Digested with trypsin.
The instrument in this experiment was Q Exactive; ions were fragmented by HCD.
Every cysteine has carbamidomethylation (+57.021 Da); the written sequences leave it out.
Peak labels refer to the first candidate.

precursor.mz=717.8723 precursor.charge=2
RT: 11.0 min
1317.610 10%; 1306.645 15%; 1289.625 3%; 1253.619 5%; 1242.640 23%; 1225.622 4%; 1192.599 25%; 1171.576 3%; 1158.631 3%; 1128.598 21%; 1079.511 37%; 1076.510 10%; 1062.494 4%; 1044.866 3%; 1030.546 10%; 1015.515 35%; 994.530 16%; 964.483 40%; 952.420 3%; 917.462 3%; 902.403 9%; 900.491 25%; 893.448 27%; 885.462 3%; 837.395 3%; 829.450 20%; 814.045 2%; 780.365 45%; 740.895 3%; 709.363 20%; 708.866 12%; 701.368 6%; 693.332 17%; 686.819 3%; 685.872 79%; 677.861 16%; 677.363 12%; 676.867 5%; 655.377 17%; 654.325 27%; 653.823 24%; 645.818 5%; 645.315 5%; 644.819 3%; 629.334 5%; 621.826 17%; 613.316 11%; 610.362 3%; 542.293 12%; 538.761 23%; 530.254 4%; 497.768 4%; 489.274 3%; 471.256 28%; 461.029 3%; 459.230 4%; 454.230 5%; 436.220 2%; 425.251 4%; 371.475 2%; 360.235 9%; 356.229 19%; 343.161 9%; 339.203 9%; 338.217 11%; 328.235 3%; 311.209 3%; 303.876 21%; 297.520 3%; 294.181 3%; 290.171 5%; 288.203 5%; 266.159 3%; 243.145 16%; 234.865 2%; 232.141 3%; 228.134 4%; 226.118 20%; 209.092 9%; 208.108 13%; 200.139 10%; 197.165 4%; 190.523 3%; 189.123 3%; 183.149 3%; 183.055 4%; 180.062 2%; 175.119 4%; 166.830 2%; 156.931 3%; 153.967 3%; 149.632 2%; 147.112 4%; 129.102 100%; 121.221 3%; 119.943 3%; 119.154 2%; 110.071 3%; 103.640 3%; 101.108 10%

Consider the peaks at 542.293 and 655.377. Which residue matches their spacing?
Between the peaks lies a gap of 113.084, matching leucine or isoleucine (L/I), for which the residue mass is 113.084.

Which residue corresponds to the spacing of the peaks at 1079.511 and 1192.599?
Delta = 113.088; match: leucine or isoleucine (L/I) (residue mass 113.084).

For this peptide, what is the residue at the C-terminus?
Lysine, written K.

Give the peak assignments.
147.112 [y(1)], 360.235 [y(3)], 489.274 [y(4)], 693.332 [y(6)], 780.365 [y(7)], 893.448 [y(8)], 964.483 [y(9)], 1079.511 [y(10)], 1192.599 [y(11)], 1306.645 [y(12)], 653.823 [y(12)^2+], 243.145 [b(2)], 356.229 [b(3)], 471.256 [b(4)], 542.293 [b(5)], 655.377 [b(6)], 644.819 [b(12)^2+], 129.102 [y(1)-H2O], 629.334 [y(6)-CH4SO], 829.450 [y(8)-CH4SO], 900.491 [y(9)-CH4SO], 1015.515 [y(10)-CH4SO], 1062.494 [y(10)-NH3], 1128.598 [y(11)-CH4SO], 1242.640 [y(12)-CH4SO], 1289.625 [y(12)-NH3], 621.826 [y(12)-CH4SO^2+], 645.315 [y(12)-NH3^2+], 226.118 [b(2)-NH3], 338.217 [b(3)-H2O], 339.203 [b(3)-NH3], 454.230 [b(4)-NH3], 101.108 [a(1)], 328.235 [a(3)], 685.872 [precursor-CH4SO^2+], 708.866 [precursor-H2O^2+], 709.363 [precursor-NH3^2+], 343.161 [internal NID], 645.818 [y(12)-NH3^2+ 13C], 654.325 [y(12)^2+ 13C]

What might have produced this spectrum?
KNIDALSGM[Oxidation]EGRK, 0.99

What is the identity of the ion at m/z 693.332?
The ion y(6) gives the peak at m/z 693.332; it corresponds to the last 6 residues (GMEGRK), charge 1+.

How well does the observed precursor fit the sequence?
Computed m/z 717.8721, giving +0.3 ppm error.

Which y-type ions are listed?
y1, y3, y4, y6, y7, y8, y9, y10, y11 and y12.